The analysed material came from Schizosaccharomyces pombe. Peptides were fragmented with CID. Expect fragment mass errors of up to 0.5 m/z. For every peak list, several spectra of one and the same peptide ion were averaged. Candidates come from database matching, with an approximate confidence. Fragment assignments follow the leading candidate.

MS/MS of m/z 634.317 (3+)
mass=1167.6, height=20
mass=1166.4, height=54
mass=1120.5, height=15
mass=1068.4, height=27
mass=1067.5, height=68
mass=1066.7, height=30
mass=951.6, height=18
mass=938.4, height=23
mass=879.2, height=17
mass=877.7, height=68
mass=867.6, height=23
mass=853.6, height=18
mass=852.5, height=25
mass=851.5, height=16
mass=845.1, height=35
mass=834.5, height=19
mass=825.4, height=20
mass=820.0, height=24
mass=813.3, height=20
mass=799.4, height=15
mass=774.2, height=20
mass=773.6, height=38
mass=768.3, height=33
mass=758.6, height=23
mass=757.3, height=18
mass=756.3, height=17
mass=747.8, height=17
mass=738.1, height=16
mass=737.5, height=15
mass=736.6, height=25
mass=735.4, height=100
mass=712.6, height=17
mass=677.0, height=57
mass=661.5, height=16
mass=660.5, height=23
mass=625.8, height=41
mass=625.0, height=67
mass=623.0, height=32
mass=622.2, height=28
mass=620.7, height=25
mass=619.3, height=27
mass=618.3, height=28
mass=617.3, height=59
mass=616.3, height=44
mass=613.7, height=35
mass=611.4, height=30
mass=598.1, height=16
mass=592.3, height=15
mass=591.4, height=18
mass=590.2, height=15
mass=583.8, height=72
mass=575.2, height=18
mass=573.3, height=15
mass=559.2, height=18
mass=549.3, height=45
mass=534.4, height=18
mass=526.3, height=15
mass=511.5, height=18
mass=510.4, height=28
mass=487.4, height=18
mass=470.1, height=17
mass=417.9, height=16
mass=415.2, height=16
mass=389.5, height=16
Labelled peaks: 549.3 y4, 735.4 y6 +VS, 834.5 y7 +V, 417.9 y7^2+, 591.4 y10^2+ +FAE, 845.1 y14^2+, 867.6 b7, 938.4 b8 +A, 470.1 b8^2+, 1067.5 b9 +E, 534.4 b9^2+, 1166.4 b10 +V, 583.8 b10^2+, 677.0 b12^2+ +VS, 877.7 b15^2+ +C[Carbamidomethyl]LE, 736.6 y6 isotope, 1068.4 b9 isotope, 1167.6 b10 isotope
Proposed sequence: VLDTYQFAEVVSC[Carbamidomethyl]LEK
Confidence: near certain, 99%
PTMs: carbamidomethylation on C13; Formula: C85H133N19O28S; Share of listed intensity explained: 39%; Source protein: Uncharacterized oxidoreductase C3A11.11c (SPAC3A11.11c, O14125); Stretches of unproven order: V1-L2, D3-Q6, V11-S12, C13-E15